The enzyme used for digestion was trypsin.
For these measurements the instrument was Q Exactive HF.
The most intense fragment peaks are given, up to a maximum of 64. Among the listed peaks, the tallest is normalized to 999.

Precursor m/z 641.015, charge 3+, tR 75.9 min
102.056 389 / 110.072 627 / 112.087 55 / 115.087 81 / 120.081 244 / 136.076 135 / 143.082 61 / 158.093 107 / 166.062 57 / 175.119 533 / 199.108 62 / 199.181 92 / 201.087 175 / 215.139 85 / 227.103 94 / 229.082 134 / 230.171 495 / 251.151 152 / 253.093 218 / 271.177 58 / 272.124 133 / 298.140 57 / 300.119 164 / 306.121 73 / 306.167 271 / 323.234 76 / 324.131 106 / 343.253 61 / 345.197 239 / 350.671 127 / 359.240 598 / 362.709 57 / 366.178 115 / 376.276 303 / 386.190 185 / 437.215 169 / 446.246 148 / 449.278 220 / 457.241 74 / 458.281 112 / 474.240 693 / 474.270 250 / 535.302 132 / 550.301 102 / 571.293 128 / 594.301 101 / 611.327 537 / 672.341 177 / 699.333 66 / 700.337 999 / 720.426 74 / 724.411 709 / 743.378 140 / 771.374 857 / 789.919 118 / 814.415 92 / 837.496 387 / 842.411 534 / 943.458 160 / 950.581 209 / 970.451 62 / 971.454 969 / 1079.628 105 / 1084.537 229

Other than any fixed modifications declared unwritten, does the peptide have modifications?
Yes, specifically a TMT 6/10/11-plex tag on the N-terminus.

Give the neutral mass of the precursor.
First m/z − 1.00728, then × 3: 1920.023 Da.

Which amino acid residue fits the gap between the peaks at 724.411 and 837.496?
They sit 113.085 apart, and that matches leucine or isoleucine (L/I) (residue mass 113.084).

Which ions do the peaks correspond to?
{"immonium E": 102.056, "immonium H": 110.072, "immonium R-NH3": 112.087, "AA-CO internal": 115.087, "AA internal": 143.082, "y1-NH3": 158.093, "y1": 175.119, "EP-CO internal": 199.108, "EA internal": 201.087, "EP internal": 227.103, "whole tag": 230.171, "LH internal": 251.151, "HD internal": 253.093, "y2-NH3": 271.177, "EAA internal": 272.124, "PEA internal": 298.140, "y5(2+)": 306.167, "HDA internal": 324.131, "b1": 345.197, "y3": 359.240, "y6(2+)": 362.709, "LHD internal": 366.178, "LHDA internal": 437.215, "a2": 446.246, "y4-NH3": 457.241, "b2": 474.240, "y4": 474.270, "b3": 571.293, "y5-NH3": 594.301, "y5": 611.327, "a4": 672.341, "b4": 700.337, "y6": 724.411, "a5": 743.378, "b5": 771.374, "a6": 814.415, "y7": 837.496, "b6": 842.411, "a7": 943.458, "y8": 950.581, "b7": 971.454, "y9": 1079.628, "b8": 1084.537}

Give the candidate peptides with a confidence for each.
- [+229.1629]-DEPEAAELILHDALR - 99%

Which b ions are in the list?
b1, b2, b3, b4, b5, b6, b7 and b8.

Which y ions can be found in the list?
y1, y3, y4, y5, y6, y7, y8 and y9.